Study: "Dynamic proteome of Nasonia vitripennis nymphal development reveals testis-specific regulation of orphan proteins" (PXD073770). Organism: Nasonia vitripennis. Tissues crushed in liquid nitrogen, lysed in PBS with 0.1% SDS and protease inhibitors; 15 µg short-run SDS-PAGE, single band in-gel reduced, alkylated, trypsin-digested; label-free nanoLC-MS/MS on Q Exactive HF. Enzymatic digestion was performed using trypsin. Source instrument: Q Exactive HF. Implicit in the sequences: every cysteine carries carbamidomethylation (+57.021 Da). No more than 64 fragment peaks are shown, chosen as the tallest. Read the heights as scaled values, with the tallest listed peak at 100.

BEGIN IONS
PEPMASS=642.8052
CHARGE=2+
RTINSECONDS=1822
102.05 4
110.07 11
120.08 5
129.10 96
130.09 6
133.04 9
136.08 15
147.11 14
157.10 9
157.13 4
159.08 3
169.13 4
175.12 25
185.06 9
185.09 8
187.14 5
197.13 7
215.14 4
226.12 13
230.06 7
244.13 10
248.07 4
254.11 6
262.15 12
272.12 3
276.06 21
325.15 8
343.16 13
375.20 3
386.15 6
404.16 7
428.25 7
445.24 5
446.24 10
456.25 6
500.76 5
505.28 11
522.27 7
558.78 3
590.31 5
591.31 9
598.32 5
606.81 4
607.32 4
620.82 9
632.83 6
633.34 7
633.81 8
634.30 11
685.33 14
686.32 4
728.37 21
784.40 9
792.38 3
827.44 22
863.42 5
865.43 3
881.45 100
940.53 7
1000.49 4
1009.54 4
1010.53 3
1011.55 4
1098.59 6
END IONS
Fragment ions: 175.12 [y1]; 375.20 [y3]; 522.27 [y4]; 685.33 [y5]; 784.40 [y6]; 881.45 [y7]; 1009.54 [y8]; 505.28 [y8^2+]; 276.06 [b2]; 404.16 [b3]; 386.15 [b3-H2O]; 133.04 [a1]; 248.07 [a2]; 633.81 [p-H2O^2+]; 634.30 [p-NH3^2+]; 102.05 [imm. E]; 120.08 [imm. F]; 136.08 [imm. Y]
Candidate: CDKPVYFAER
Probability correct: 0.99
Not ruled out: none in contention
Theoretical neutral mass: 1283.5969 Da; Backbone bonds with an ion: 7 of 9; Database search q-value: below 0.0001; Organism: Nasonia vitripennis; Precursor neutral mass: 1283.596 Da; Order not fixed by the main ion series: C1-D2, A8-E9
Further peaks fit a co-eluting peptide: SPSAIVHTVESR (2+, m/z 641.84): 185.09 [b2]; 262.15 [y2]; 272.12 [b3]; 343.16 [b4]; 456.25 [b5]; 591.31 [y5]; 728.37 [y6]; 827.44 [y7]; 1098.59 [y10]